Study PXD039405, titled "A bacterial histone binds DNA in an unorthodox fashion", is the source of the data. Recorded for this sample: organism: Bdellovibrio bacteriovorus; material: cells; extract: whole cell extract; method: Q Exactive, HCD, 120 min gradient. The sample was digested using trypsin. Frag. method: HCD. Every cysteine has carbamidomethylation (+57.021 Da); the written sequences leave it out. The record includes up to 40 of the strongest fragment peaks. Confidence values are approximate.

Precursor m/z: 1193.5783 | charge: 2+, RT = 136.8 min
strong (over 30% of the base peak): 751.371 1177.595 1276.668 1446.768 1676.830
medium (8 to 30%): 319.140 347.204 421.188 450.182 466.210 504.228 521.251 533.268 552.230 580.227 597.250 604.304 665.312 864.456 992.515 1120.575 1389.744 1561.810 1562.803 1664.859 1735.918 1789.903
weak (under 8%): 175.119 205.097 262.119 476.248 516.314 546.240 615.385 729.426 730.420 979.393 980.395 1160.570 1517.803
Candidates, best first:
1. FGFNMIDDGLVGQQLFAGEATR, probability 99%
Mods: none; Chemical formula: C106H160N28O33S; Calculated mass: 2385.1423 Da; Precursor error: -0.1 ppm; Matched intensity: 83%; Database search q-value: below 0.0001; Source protein: 1,4-dihydroxy-2-naphthoyl-CoA synthase (menB, A0A150WP56); Protein positions: 248-269; Organism: Bdellovibrio bacteriovorus; Residues whose order the peaks leave open: F1-G2, F3-N4, A20-T21
Matched peaks:
  175.119 y1
  205.097 b2
  262.119 int(FN)
  319.140 int(GFN)
  347.204 y3
  450.182 int(GFNM)
  466.210 b4
  476.248 y4
  533.268 y5
  580.227 b5-NH3
  597.250 b5
  604.304 y6
  751.371 y7
  864.456 y8
  979.393 b9-H2O
  980.395 b9-H2O 13C
  992.515 y9
  1120.575 y10
  1160.570 y11-NH3
  1177.595 y11
  1276.668 y12
  1389.744 y13
  1446.768 y14
  1561.810 y15
  1562.803 y15 13C
  1676.830 y16
  1789.903 y17